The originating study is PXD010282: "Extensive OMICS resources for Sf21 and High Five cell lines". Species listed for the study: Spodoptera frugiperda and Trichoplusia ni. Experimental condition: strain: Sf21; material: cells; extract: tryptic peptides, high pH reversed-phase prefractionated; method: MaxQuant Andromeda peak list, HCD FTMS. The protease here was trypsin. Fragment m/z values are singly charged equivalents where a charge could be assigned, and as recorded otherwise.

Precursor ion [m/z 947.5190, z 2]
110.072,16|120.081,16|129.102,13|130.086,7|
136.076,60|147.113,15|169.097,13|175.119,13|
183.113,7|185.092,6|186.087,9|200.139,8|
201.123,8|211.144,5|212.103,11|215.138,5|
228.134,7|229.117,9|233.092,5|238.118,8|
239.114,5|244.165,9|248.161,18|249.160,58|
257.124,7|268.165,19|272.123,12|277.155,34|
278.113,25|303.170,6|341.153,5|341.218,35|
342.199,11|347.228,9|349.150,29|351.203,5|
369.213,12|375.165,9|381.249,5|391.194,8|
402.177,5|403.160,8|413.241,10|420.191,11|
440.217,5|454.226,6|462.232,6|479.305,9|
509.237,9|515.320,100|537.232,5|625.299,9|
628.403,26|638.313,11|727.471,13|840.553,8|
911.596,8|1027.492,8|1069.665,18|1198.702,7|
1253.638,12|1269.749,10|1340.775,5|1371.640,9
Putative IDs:
1) YIYNAAEGTAIVLPAVTK: 0.99
Modified residues: none
Molecular formula: C88H140N20O26
Error: -0.7 ppm
Matched intensity: 68%
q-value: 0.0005
Precursor neutral mass: 1893.023 Da
Annotated peaks:
y5 515.320
immonium Y 136.076
a2 249.160
b2 277.155
internal YNA 349.150
y6 628.403
internal YN 278.113
internal PAV 268.165
y11 1069.665
y2 248.161
y1 147.113
y1-H2O 129.102
y7 727.471
internal PA 169.097
internal AAE 272.123
internal PAVT 369.213
internal YNAA 420.191
y13 1269.749
y3 347.228
internal NA 186.087
b5 625.299
internal VT 201.123
y8 840.553
y9 911.596
internal VT-H2O 183.113
y1-NH3 130.086
internal NAA 257.124
y12 1198.702
internal IYNA 462.232
b3 440.217
b4-NH3 537.232
internal LP 211.144
internal VLPA 381.249
y14 1340.775